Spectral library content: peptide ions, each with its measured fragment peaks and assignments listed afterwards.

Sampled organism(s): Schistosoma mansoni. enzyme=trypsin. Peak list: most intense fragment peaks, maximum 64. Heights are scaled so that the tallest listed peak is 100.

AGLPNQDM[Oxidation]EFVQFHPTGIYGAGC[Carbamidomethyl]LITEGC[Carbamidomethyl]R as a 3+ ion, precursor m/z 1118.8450
235.120[7%] <int HP>
242.150[2%] <b(3)>
243.109[3%] <int NQ>
256.128[4%] <int PTG>
285.134[3%] <int FH>
288.201[2%]
323.135[2%]
340.161[7%] <int PNQ>
341.218[5%]
345.214[5%]
375.201[2%] <int FVQ>
392.170[11%] <y(3)>
455.189[9%] <int PNQD>
483.217[4%]
521.206[2%] <y(4)>
622.260[16%] <y(5)>
706.436[13%]
735.344[8%] <y(6)>
848.419[6%] <y(7)>
878.330[4%]
913.396[2%]
922.434[5%] <y(17)-H2O(2+)>
977.416[2%]
986.430[2%]
989.477[2%]
996.460[2%] <y(18)-NH3(2+)>
1008.462[5%] <y(8)>
1038.482[4%]
1062.552[2%]
1065.483[23%] <y(9)>
1087.532[4%]
1110.651[3%]
1136.516[12%] <y(10)>
1138.510[2%]
1192.565[6%]
1193.532[32%] <y(11)>
1239.662[2%]
1257.087[4%]
1298.602[6%]
1308.629[2%]
1325.590[3%]
1328.599[2%] <b(12)-H2O>
1356.112[4%]
1356.605[37%] <y(12)>
1358.582[7%]
1389.618[2%]
1402.695[3%]
1470.688[3%]
1525.722[2%]
1526.711[18%] <y(14)>
1612.881[19%]
1614.838[7%]
1627.763[6%] <y(15)>
1680.768[2%]
1706.791[4%] <y(16)-H2O>
1724.807[100%] <y(16)>
1726.802[29%]
1860.875[9%]
1861.848[7%] <y(17)>
1862.824[3%]
2007.924[3%]
2119.970[10%] <y(19)-NH3>
2659.207[6%] <y(23)>
2973.823[2%]
Conf.: firm